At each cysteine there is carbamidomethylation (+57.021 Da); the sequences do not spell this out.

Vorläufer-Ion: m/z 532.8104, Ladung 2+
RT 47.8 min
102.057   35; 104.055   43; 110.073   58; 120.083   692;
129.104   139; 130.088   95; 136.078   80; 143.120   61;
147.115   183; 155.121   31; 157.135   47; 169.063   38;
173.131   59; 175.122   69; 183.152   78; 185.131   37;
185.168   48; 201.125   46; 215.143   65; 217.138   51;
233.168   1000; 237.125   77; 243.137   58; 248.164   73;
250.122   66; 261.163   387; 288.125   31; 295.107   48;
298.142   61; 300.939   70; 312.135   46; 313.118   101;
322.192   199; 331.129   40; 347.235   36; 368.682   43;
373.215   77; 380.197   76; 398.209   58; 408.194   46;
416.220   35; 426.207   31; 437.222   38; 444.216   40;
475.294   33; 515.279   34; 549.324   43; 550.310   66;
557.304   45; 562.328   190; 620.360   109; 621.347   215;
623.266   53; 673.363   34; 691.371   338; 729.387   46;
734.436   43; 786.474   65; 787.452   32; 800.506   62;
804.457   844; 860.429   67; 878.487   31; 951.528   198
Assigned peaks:
y1 +K: 147.115
y2 +T: 248.164
y4 +NL: 475.294
y5 +S: 562.328
y6 +E: 691.371
y7 +L: 804.457
y8 +F: 951.528
b2 +LF: 261.163
y1-H2O: 129.104
y1-NH3: 130.088
y6-H2O: 673.363
a2: 233.168
LT internal: 215.143
LE internal: 243.137
ESN-H2O internal: 313.118
ESN internal: 331.129
SNLT internal: 416.220
LESN internal: 444.216
imm E: 102.057
imm F: 120.083
Assignment: LFLESNLTK
Reliability: 0.99
PTMs: none
Formula: C49H81N11O15
Matched intensity: 63%
Backbone bonds with an ion: 7 of 8
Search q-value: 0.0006
Protein match: Sodium ABC transporter ATP-binding protein (CKN69_12965, A0A2R8A1R8)
Residues: 225-233
Protein's organism: Carnobacterium divergens
Order taken from the database: N6-L7

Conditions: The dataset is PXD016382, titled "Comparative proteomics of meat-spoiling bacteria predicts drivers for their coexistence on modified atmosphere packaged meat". Recorded for this sample: material: bacterial cells; medium: meat simulation medium; time: exponential growth phase. The digesting enzyme was trypsin. Spectra were recorded on Q Exactive HF-X using HCD fragmentation.